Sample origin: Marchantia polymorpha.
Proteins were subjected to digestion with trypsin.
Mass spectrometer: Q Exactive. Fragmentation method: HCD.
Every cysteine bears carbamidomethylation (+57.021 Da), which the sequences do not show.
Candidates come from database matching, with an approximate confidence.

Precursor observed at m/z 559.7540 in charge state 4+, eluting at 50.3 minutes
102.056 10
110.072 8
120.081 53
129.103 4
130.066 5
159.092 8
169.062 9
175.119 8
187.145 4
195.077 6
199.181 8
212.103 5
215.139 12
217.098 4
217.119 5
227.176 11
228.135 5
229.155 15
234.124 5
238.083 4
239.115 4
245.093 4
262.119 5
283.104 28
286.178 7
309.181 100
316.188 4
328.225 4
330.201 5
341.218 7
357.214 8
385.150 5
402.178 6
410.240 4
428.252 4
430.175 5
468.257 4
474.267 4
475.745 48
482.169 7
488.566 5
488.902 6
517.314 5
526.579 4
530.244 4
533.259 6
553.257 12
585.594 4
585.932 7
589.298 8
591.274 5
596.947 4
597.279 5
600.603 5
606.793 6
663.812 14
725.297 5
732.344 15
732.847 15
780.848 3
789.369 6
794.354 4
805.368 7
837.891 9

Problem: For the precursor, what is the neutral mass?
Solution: Subtract 1.00728 from the m/z and multiply the result by 4: 2234.987 Da.

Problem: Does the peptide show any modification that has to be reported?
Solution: Negative.

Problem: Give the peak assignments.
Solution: immonium F (120.081) | y8²⁺ (475.745) | b3-H2O (283.104) | y12²⁺ iso1 (732.847) | y12²⁺ (732.344) | y11²⁺ (663.812) | a1 (102.056) | b2-H2O (169.062) | y14²⁺ (837.891) | y1 (175.119) | immonium H (110.072) | y13²⁺ (789.369) | y12³⁺ iso1 (488.902) | y10²⁺ (606.793) | y9²⁺ (533.259) | y15³⁺ iso1 (597.279) | y12³⁺ (488.566) | b4-H2O (430.175) | PNHNFD internal (725.297) | y15³⁺ (596.947) | y13³⁺ (526.579) | y13-NH3²⁺ (780.848)

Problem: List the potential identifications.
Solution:
- EGNFNPNHNFDNREAAFSR: very high

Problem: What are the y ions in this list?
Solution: y1, y8, y9, y10, y11, y12, y13, y14 and y15.

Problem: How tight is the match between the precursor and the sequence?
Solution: Theory gives m/z 559.7533; the error is then +1.2 ppm.

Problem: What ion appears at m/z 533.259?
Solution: m/z 533.259 represents y9²⁺, namely the last 9 residues (DNREAAFSR), charge 2+.

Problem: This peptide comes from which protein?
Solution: BAT2 N-terminal domain-containing protein (AXG93_4291s1000, A0A176VQG3), residues 489 to 507 (shared; other genes: 1).